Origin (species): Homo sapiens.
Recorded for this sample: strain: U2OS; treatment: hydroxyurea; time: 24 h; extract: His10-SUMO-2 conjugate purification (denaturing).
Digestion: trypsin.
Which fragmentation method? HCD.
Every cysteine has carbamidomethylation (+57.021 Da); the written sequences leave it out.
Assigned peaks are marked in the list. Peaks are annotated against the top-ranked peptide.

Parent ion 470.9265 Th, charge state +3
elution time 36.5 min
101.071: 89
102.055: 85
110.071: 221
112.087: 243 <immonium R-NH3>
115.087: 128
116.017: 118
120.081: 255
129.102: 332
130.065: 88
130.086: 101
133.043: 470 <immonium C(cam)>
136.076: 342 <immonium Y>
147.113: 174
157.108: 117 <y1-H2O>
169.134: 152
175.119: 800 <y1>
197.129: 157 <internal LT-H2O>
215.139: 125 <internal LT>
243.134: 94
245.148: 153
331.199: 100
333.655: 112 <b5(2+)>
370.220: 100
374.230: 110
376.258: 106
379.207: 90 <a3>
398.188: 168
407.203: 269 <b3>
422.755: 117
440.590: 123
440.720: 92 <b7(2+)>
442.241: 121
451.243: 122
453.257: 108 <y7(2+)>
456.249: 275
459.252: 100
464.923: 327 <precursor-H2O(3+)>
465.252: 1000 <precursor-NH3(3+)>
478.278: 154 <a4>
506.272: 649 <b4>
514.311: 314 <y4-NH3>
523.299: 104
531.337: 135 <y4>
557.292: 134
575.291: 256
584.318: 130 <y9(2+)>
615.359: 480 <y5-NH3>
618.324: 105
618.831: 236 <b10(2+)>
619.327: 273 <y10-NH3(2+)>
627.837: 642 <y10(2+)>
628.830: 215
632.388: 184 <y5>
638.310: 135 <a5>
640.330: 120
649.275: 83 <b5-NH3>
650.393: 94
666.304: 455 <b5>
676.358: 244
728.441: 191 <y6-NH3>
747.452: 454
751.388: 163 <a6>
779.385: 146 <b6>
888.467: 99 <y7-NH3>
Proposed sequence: RSYVCLTSLRR (0.99)
Modifications: only the fixed ones
Elemental formula: C59H103N21O17S
Precursor error: +1.1 ppm
Precursor neutral mass: 1409.758 Da
Stretches of unproven order: S8-R10